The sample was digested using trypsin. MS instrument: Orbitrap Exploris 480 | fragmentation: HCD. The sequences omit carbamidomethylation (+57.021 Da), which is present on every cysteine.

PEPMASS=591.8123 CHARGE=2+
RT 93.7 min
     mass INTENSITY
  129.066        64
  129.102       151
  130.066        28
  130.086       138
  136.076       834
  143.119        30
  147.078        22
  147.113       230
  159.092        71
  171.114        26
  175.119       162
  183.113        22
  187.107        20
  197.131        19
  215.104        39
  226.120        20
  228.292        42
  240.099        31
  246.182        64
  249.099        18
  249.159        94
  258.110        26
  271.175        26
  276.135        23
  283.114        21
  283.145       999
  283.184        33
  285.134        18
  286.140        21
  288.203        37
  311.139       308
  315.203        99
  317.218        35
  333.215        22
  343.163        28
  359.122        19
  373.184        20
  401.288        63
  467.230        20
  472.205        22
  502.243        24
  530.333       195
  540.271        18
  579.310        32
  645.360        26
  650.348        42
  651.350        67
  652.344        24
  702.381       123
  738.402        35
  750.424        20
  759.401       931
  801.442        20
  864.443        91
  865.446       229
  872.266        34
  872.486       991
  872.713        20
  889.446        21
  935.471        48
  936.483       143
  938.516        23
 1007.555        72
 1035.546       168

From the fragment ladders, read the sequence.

The uncharged mass of the precursor at m/z 591.8123 (2+) is 1181.610 Da.

y ladder, starting at 19.018 for water plus a proton, read from the C-terminus:
y1 175.119: +156.101 = R
y2 288.203: +113.084 = L/I
y3 401.288: +113.085 = L/I
y4 530.333: +129.045 = E
y5 645.360: +115.027 = D
y6 702.381: +57.021 = G
y7 759.401: +57.020 = G
y8 872.486: +113.085 = L/I
y9 1035.546: +163.060 = Y
From the last y ion to the intact peptide (MH+): 147.07 = F

The peptide in the match is FYLGGDELLR, at 1181.608 Da by calculation. The mass differences alone cannot distinguish L from I.

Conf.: 0.99
Fragment ions: 283.145 = a2, 872.486 = y8, 759.401 = y7, 136.076 = imm. Y, 311.139 = b2, 530.333 = y4, 1035.546 = y9, 175.119 = y1, 702.381 = y6, 401.288 = y3, 288.203 = y2, 143.119 = int(LG-CO), 343.163 = int(LGGD), 645.360 = y5, 171.114 = int(LG), 271.175 = y2-NH3, 359.122 = int(GGDE)